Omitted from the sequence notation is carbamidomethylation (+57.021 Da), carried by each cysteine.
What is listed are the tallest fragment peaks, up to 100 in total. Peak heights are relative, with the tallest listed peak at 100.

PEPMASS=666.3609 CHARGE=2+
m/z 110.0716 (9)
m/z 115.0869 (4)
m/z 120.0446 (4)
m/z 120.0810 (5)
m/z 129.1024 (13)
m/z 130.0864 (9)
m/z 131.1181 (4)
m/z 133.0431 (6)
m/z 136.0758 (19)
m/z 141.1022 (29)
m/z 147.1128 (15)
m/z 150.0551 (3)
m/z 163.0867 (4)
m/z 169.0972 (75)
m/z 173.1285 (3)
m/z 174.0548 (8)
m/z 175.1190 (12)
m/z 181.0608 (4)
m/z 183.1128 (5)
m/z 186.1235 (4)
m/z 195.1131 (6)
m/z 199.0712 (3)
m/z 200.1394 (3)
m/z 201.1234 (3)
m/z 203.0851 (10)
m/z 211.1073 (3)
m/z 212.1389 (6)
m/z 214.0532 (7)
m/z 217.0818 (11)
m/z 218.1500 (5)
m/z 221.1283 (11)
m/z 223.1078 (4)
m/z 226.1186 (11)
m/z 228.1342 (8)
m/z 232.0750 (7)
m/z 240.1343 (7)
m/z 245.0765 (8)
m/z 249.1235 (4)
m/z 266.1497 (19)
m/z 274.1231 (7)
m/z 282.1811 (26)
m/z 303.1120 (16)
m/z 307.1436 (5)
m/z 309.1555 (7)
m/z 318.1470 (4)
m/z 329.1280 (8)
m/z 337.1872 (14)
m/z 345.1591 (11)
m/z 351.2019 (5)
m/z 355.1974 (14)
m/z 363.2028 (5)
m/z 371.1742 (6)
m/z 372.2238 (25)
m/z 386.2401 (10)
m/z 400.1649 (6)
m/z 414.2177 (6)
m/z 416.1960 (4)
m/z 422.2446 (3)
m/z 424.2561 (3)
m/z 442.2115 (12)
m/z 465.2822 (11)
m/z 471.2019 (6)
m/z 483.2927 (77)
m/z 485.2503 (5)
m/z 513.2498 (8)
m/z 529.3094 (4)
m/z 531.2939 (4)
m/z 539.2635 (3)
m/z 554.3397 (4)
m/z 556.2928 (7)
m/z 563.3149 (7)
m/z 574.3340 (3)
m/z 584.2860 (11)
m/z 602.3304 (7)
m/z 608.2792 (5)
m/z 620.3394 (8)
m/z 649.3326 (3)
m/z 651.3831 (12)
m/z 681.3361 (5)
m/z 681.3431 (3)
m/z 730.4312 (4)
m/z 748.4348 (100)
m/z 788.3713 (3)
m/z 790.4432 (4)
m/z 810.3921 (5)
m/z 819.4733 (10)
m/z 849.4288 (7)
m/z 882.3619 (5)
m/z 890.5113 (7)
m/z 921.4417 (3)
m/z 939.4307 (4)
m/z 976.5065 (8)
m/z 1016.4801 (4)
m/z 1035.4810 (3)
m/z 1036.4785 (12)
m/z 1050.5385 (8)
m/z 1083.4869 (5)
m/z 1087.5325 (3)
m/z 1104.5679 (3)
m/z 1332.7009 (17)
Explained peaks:
mz,ion
129.1024,y1-H2O
130.0864,y1-NH3
133.0431,immonium C(cam)
141.1022,a2
147.1128,y1
169.0972,b2
195.1131,internal PP
200.1394,y2-H2O
201.1234,y2-NH3
218.1500,y2
232.0750,internal CA
240.1343,internal AAP
266.1497,internal APP
274.1231,internal LC
282.1811,b3
303.1120,internal CAA
337.1872,internal AAPP
345.1591,internal ALC
363.2028,internal PPAP
386.2401,y4
400.1649,internal CAAP
414.2177,a4
416.1960,internal ALCA
442.2115,b4
483.2927,y5
513.2498,b5
531.2939,internal PPAPPA
556.2928,a6
584.2860,b6
651.3831,y7
681.3361,b7
748.4348,y8
819.4733,y9
849.4288,b9
890.5113,y10
1050.5385,y11
Hits:
- PALCAAPPAPPAAK, 99%
Elemental formula: C60H98N16O16S; Error: +0.4 ppm; Share of listed intensity explained: 59%; Cleavages seen: 10 of 13; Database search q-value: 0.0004; Precursor neutral mass: 1330.707 Da

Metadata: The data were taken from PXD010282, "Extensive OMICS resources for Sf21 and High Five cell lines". The study covers Spodoptera frugiperda and Trichoplusia ni. Sample conditions: strain: Sf21; material: cells; extract: tryptic peptides, high pH reversed-phase prefractionated; method: MaxQuant Andromeda peak list, HCD FTMS. The digesting enzyme was trypsin. Charge deconvolution was applied to those fragments whose charge was readable.